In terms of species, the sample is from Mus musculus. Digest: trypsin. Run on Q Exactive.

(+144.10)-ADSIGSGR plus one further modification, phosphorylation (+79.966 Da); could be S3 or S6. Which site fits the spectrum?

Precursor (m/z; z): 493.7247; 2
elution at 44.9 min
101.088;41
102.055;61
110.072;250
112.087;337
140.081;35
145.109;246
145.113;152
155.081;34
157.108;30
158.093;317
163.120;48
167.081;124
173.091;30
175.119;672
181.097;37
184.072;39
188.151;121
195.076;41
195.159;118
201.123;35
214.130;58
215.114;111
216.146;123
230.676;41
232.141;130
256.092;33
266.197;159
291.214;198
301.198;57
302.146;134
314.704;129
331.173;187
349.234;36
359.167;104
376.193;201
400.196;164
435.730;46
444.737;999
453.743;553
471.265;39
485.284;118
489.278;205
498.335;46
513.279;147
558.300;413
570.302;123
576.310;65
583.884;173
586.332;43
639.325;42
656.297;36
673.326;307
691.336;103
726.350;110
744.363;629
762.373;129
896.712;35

The modification sits at S3, so the peptide is (+144.10)-ADS(+79.97)IGSGR. There is a fit between y4 at 376.193 and y5 at 489.278 and S3, and none between y4 at 376.193 and y5 at 489.278 and S6.

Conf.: 99%
Peak labels:
* 112.087 = imm. R-17
* 145.109 = cleaved tag
* 157.108 = y1-18
* 158.093 = y1-17
* 175.119 = y1
* 188.151 = a1
* 214.130 = y2-18
* 215.114 = y2-17
* 216.146 = b1
* 232.141 = y2
* 302.146 = y3-17
* 331.173 = b2
* 359.167 = y4-17
* 376.193 = y4
* 400.196 = b3-98
* 444.737 = precursor-98^2+
* 471.265 = y5-18
* 489.278 = y5
* 513.279 = b4-98
* 558.300 = y6-98
* 570.302 = b5-98
* 673.326 = y7-98